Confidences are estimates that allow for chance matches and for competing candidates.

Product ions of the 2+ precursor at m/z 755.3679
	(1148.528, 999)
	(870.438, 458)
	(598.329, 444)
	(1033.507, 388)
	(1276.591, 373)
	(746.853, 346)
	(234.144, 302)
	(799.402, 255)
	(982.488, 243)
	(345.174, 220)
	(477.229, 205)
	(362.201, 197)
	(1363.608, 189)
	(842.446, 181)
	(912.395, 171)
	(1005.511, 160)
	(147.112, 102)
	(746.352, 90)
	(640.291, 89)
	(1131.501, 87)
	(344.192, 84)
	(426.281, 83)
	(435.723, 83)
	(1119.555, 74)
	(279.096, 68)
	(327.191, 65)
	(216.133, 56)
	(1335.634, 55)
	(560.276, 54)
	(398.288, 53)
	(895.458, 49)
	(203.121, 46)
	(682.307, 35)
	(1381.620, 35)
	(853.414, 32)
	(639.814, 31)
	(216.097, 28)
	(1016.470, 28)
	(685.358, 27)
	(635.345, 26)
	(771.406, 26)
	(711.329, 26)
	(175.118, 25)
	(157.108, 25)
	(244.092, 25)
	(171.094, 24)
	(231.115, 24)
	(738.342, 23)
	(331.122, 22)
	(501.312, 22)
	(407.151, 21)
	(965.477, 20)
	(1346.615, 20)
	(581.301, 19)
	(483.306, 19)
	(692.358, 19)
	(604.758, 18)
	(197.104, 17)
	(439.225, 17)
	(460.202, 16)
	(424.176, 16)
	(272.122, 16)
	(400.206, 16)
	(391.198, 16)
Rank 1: RGIVGDSNAYDQSK - high, 99%
PTMs: none
Formula: C62H100N20O24
Monoisotopic mass: 1508.7219 Da
Error: -0.5 ppm
Explained intensity: 86%
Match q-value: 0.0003
Neutral mass: 1508.721 Da
Order not fixed by the main ion series: R1-V4
Marked peaks: 147.11 (y1), 197.10 (b2-NH3), 216.10 (int QS), 216.13 (y2-H2O), 234.14 (y2), 244.09 (int DQ), 272.12 (int VGD), 279.10 (int YD), 331.12 (int DQS), 344.19 (y3-H2O), 345.17 (y3-NH3), 362.20 (y3), 391.20 (b8-H2O^2), 398.29 (a4), 400.21 (b8^2), 426.28 (b4), 435.72 (b9^2), 460.20 (y4-NH3), 477.23 (y4), 483.31 (b5), 581.30 (b6-NH3), 598.33 (b6), 640.29 (y5), 682.31 (b13^2), 685.36 (b7), 711.33 (y6), 746.35 (precursor-H2O^2), 746.85 (precursor-NH3^2), 771.41 (a8), 799.40 (b8), 842.45 (a9), 853.41 (b9-NH3), 870.44 (b9), 912.40 (y8), 1005.51 (a10), 1016.47 (b10-NH3), 1033.51 (b10), 1131.50 (b11-NH3), 1148.53 (b11), 1276.59 (b12), 1363.61 (b13)

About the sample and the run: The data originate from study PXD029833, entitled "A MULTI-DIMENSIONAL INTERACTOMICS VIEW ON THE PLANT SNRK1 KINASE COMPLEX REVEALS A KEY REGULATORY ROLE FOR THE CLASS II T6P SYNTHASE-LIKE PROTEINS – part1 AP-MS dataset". Organism: Arabidopsis thaliana. The sample was digested using trypsin.